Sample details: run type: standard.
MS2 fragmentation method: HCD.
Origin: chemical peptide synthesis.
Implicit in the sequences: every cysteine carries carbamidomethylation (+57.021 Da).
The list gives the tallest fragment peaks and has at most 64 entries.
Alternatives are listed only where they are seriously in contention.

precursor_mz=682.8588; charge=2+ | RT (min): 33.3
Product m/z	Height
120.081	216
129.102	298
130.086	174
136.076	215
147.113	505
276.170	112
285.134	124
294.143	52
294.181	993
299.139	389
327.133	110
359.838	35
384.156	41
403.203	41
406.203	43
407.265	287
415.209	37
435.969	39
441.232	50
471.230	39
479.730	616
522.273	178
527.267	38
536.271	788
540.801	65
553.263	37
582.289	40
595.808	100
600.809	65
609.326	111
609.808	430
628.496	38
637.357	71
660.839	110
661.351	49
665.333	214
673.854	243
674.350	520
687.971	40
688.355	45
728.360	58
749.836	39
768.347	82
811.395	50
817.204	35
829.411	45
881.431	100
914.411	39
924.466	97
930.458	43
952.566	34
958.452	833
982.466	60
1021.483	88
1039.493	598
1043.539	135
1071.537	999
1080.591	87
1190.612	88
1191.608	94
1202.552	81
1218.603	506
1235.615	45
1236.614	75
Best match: FHRTWTEIFK
ID confidence: secure, 99%
Modified residues: none | Chemical formula: C66H93N17O15 | Monoisotopic mass: 1363.7037 Da | Backbone bonds with an ion: 8 of 9 | Neutral mass: 1363.703 Da | Residues the ladder does not order: T4-W5
Labelled peaks: imm(F) at 120.081, y(1)-H2O at 129.102, y(1)-NH3 at 130.086, y(1) at 147.113, y(2)-H2O at 276.170, b(2) at 285.134, y(2) at 294.181, b(6)-H2O 2+ at 406.203, y(3) at 407.265, b(6) 2+ at 415.209, b(3) at 441.232, b(7) 2+ at 479.730, b(8)-H2O 2+ at 527.267, b(8) 2+ at 536.271, y(8) 2+ at 540.801, y(9) 2+ at 609.326, b(9) 2+ at 609.808, y(5) at 637.357, precursor-H2O 2+ at 673.854, precursor-NH3 2+ at 674.350, b(5) at 728.360, b(6)-H2O at 811.395, b(6) at 829.411, a(7) at 930.458, b(7) at 958.452, a(8) at 1043.539, b(8) at 1071.537, y(8) at 1080.591, a(9) at 1190.612, a(9) isotope at 1191.608, b(9) at 1218.603